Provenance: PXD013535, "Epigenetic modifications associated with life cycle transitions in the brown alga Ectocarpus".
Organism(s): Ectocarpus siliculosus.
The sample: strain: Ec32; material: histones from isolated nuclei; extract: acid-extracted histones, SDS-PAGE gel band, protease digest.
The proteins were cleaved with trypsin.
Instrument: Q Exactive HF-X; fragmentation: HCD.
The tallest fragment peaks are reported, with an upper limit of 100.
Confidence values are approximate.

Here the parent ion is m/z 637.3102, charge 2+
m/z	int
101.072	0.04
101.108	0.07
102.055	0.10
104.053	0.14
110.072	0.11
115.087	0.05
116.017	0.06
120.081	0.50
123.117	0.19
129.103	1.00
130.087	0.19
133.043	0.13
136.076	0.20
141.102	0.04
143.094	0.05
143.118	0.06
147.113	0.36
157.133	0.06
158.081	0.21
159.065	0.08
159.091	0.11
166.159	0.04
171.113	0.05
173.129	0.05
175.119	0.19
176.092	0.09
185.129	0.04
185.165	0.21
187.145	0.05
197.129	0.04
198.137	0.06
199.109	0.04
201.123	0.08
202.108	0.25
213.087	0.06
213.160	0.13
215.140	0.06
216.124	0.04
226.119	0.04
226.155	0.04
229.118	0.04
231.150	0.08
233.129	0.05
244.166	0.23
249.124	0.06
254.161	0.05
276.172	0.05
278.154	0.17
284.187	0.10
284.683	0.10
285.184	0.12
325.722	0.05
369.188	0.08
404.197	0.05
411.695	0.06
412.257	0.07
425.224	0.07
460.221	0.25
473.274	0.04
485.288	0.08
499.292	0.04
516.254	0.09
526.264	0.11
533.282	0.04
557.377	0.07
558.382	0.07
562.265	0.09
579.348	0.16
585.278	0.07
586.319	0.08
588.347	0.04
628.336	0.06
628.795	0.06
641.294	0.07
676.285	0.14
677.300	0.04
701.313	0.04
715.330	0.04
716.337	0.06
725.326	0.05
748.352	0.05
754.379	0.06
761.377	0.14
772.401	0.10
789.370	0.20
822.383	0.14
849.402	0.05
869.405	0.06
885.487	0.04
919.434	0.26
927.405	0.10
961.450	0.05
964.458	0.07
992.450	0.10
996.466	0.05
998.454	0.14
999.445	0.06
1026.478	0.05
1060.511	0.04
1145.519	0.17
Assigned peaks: 147.113: y1 +K, 278.154: y2 +M, 425.224: y3 +F, 526.264: y4 +T, 641.294: y5 +D, 754.379: y6 +I, 869.405: y7 +D, 998.454: y8 +E, 1145.519: y9 +F, 276.172: b2 +KF, 748.352: b6, 849.402: b7 +T, 996.466: b8 +F, 129.103: y1-H2O, 130.087: y1-NH3, 369.188: y6-NH3²⁺, 101.108: a1, 628.795: prec-NH3²⁺, 102.055: immonium E, 104.053: immonium M, 120.081: immonium F
Best candidate: KFEDIDTFMK
Confidence in the match: almost certain
Modified residues: none
Explained intensity: 34%
Cleavages seen: 9 of 9
Protein's organism: Ectocarpus siliculosus
Residues the ladder does not order: none
Looks chimeric with: KVEGDDGPEVLWSSPAPK (3+, m/z 637.66): 244.166: y2, 412.257: y4, 586.319: y6, 701.313: b7, 772.401: y7, 885.487: y8, 927.405: b9, 1026.478: b10